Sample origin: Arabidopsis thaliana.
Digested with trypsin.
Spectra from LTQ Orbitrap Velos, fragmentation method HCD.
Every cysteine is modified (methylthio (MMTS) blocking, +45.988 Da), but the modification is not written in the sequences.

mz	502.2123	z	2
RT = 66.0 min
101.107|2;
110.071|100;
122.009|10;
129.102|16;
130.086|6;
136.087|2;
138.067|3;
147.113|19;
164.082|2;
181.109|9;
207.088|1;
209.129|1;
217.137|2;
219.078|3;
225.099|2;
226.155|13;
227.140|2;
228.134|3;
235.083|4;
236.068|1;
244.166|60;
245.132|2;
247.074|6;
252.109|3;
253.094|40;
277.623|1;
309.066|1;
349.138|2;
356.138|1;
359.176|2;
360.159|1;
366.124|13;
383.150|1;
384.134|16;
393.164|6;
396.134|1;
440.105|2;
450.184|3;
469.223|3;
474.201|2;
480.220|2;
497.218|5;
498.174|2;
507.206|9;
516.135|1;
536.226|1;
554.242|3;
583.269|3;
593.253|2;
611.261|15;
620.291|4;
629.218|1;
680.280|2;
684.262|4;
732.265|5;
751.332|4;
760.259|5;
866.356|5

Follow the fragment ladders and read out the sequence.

Neutral mass 1002.410 Da (precursor m/z 502.2123, 2+).

y fragments, read from the C-terminus, starting with one water and one proton (19.018):
y1 147.113: +128.095 = K
y2 244.166: +97.053 = P
y3 393.164: +148.998 = C(+45.99)
y4 450.184: +57.020 = G
y5 507.206: +57.022 = G
y6 620.291: +113.085 = L/I
y7 751.332: +131.041 = M
y8 866.356: +115.024 = a mass that would fit D
Final y -> MH+: 137.06 = H

b ladder from the N-terminus, baseline proton = 1.007:
b2 253.094: +252.087 = maybe D + H; order not shown
b3 384.134: +131.040 = M
b4 497.218: +113.084 = L/I
b5 554.242: +57.024 = G
b6 611.261: +57.019 = G
b7 760.259: +148.998 = C(+45.99)
Mass difference, last b ion to MH+ minus H2O: 225.15 = maybe K + P; order not shown

Partial sequence: H<115.024>MLGGCPK. L is written for L/I.

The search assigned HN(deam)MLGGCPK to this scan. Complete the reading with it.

Gap 115.024 -> N(deam) (115.027)
The whole peptide comes to 1002.409 Da, against 1002.410 measured.

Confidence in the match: almost certain
Peak annotations: Imm-H (110.071); y2 (244.166); b2 (253.094); y1 (147.113); b3 (384.134); y1-H2O (129.102); b6 (611.261); y2-H2O (226.155); b3-H2O (366.124); y5 (507.206); y1-NH3 (130.086); y3 (393.164); N(deam)M internal (247.074); y8 (866.356); b4 (497.218); b7 (760.259); a7 (732.265); y6 (620.291); y7 (751.332); b2-H2O (235.083); N(deam)M-CO internal (219.078); a4 (469.223); y4 (450.184); a6 (583.269); b5 (554.242); LGG internal (228.134); y2-NH3 (227.140); b6-H2O (593.253); ML-CO internal (217.137); a2 (225.099); Imm-K (101.107); ML internal (245.132); MLGG internal (359.176); b2-NH3 (236.068); a3 (356.138); b5-H2O (536.226); b5++ (277.623); N(deam)ML internal (360.159)